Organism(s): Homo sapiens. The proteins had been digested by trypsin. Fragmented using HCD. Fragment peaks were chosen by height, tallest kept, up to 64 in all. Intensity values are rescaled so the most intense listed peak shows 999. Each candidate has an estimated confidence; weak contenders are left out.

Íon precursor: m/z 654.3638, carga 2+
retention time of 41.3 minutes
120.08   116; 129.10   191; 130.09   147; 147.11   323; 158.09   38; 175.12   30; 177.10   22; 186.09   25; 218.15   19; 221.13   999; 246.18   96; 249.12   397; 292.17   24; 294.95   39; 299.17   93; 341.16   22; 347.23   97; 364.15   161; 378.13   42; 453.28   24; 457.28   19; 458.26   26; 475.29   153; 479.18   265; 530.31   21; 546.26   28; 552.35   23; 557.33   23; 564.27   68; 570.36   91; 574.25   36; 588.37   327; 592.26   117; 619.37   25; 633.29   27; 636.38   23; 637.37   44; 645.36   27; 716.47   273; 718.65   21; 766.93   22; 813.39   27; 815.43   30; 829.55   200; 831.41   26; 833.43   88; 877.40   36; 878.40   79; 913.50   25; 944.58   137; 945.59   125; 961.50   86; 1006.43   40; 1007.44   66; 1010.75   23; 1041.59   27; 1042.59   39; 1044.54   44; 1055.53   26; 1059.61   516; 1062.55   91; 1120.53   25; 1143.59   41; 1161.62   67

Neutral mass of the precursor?
In daltons, 1306.713, from (m/z − 1.00728) × 2.

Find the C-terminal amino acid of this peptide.
K, lysine.

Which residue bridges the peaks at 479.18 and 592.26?
The spacing comes out at 113.08. That corresponds to leucine or isoleucine (L/I), residue mass 113.08.

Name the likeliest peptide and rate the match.
TFDDLKIQTVK
Match confidence: near certain, 99%

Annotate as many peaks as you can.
{"120.08": "immonium F", "129.10": "y(1)-H2O", "130.09": "y(1)-NH3", "147.11": "y(1)", "221.13": "a(2)", "246.18": "y(2)", "249.12": "b(2)", "347.23": "y(3)", "364.15": "b(3)", "378.13": "FDD internal", "457.28": "y(4)-H2O", "458.26": "y(4)-NH3", "475.29": "y(4)", "479.18": "b(4)", "530.31": "y(9)^2", "564.27": "a(5)", "570.36": "y(5)-H2O", "574.25": "b(5)-H2O", "588.37": "y(5)", "592.26": "b(5)", "645.36": "prec-H2O^2", "716.47": "y(6)", "815.43": "b(7)-H2O", "829.55": "y(7)", "833.43": "b(7)", "944.58": "y(8)", "961.50": "b(8)", "1041.59": "y(9)-H2O", "1044.54": "b(9)-H2O", "1059.61": "y(9)", "1062.55": "b(9)", "1161.62": "b(10)"}

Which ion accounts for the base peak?
The peak at m/z 221.13 belongs to a(2), i.e. the first 2 residues (TF), charge 1+, minus CO.